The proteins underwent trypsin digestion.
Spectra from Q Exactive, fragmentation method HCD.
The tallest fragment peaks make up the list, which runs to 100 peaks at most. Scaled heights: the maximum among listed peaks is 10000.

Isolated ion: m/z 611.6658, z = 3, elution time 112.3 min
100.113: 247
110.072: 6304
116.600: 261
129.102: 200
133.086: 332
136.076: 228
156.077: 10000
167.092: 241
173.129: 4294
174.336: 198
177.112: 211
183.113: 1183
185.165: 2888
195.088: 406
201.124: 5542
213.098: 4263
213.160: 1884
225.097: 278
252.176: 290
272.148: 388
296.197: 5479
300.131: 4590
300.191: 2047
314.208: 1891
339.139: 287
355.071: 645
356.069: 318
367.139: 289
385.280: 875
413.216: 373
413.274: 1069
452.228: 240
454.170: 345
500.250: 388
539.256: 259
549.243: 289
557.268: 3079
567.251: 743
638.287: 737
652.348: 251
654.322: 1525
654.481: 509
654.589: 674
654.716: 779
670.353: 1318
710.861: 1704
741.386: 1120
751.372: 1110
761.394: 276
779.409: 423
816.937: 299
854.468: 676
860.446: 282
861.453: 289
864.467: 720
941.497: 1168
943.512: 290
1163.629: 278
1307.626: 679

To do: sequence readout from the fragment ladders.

The precursor's neutral mass is 1831.976 Da, given m/z 611.6658 and charge 3+.

Here is the y series, read from the C-terminus and starting from water plus a proton (19.018):
y1 156.077: +137.059 = H
y2 213.098: +57.021 = G
y3 300.131: +87.033 = S
y4 413.216: +113.085 = L/I
y5 500.250: +87.034 = S
y6 557.268: +57.018 = G
y7 670.353: +113.085 = L/I
y8 741.386: +71.033 = A
y9 854.468: +113.082 = L/I
y10 941.497: +87.029 = S
y ion 1307.626: +366.129 = a gap of unknown composition
What is left from the last y ion to MH+: 525.36 = a gap of unknown composition

b ladder, starting at 1.007 for a proton, read from the N-terminus:
b2 201.124: +200.117 = maybe L/I + S, or T + V; order not shown
b3 314.208: +113.084 = L/I
b4 413.274: +99.066 = V
b ion 1163.629: +750.355 = a gap of unknown composition

Joining the ladders at b 413.274 and y 1307.626: 113.09 = L/I

Partial sequence: [200.117]LVL[366.129]SLALGSLSGH. I and L are not distinguished.

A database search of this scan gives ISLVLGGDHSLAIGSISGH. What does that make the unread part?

The gap of 200.117 is IS, calculated 200.116.
The gap of 366.129 is GGDH, calculated 366.129.
The peptide's calculated mass is 1831.979 Da.

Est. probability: 99%
Ions assigned: 110.072 is H immonium, 156.077 is y(1), 173.129 is a(2), 183.113 is b(2)-H2O, 185.165 is internal LV-CO, 195.088 is y(2)-H2O, 201.124 is b(2), 213.098 is y(2), 213.160 is internal LV, 225.097 is internal HS, 296.197 is b(3)-H2O, 300.131 is y(3), 300.191 is internal SLV, 314.208 is b(3), 367.139 is internal GGDH, 385.280 is a(4), 413.216 is y(4), 413.274 is b(4), 500.250 is y(5), 539.256 is y(6)-H2O, 557.268 is y(6), 652.348 is y(7)-H2O, 654.322 is y(14)++, 670.353 is y(7), 710.861 is y(15)++, 741.386 is y(8), 816.937 is y(17)++, 854.468 is y(9), 860.446 is y(18)++, 941.497 is y(10), 1163.629 is b(12), 1307.626 is y(14)